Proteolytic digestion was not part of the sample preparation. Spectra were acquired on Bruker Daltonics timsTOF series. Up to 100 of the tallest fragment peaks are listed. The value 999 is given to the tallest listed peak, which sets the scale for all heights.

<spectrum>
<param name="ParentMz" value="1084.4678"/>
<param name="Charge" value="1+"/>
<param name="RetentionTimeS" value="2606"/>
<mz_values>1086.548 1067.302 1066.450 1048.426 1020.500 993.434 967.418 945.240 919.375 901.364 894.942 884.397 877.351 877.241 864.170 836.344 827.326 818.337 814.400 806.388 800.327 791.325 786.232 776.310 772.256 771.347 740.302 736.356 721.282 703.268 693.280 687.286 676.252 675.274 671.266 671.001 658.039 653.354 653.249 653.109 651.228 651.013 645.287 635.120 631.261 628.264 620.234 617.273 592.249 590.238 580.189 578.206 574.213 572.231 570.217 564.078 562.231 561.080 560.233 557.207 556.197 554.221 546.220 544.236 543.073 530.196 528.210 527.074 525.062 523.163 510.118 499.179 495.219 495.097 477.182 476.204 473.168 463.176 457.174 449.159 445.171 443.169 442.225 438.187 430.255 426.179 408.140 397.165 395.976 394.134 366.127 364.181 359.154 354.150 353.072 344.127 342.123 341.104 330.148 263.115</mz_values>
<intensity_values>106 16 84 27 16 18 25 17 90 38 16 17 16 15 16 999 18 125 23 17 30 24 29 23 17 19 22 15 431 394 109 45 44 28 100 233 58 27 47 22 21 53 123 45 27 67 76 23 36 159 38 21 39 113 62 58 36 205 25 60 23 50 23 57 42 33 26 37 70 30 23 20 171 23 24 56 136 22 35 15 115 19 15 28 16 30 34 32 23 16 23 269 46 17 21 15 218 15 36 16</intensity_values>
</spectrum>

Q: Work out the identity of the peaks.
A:
m/z 836.344: y7
m/z 721.282: b6
m/z 703.268: b6-H2O
m/z 364.181: y3
m/z 342.123: internal PED
m/z 495.219: y4
m/z 590.238: b5
m/z 473.168: internal PEDM
m/z 818.337: b7
m/z 445.171: internal DMPT
m/z 572.231: b5-H2O
m/z 693.280: a6
m/z 671.266: internal PEDMPT
m/z 919.375: b8
m/z 1066.450: p-H2O
m/z 570.217: internal PEDMP
m/z 901.364: b8-H2O
m/z 330.148: internal MPT
m/z 592.249: y5-H2O
m/z 800.327: b7-H2O
m/z 443.169: internal TPED
m/z 344.127: internal DMP

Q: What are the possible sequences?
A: FTPEDMPTF - 99%

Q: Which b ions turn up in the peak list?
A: b5, b6, b7 and b8.